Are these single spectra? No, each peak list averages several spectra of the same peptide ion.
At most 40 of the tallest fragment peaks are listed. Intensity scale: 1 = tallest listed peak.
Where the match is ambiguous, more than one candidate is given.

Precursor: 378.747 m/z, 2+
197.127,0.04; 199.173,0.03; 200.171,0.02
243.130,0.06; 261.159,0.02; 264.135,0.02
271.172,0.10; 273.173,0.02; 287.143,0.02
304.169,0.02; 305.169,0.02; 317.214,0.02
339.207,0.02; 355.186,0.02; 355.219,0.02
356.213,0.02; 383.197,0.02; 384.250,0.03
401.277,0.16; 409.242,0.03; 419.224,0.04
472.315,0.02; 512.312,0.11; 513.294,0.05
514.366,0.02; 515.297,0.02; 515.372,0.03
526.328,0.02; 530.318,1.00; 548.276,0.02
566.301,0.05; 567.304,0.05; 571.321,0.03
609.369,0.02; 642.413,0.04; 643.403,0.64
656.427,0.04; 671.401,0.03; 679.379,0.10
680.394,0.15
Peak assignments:
- b2, 243.130
- b3, 356.213
- y4, 401.277
- b5, 512.312
- y5, 514.366
- y6, 643.403
Candidate: IELVGLL (very high)
Modifications: none; Molecular formula: C36H65N7O10

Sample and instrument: Source species: Zea mays. Tandem mass spectra were obtained by CID.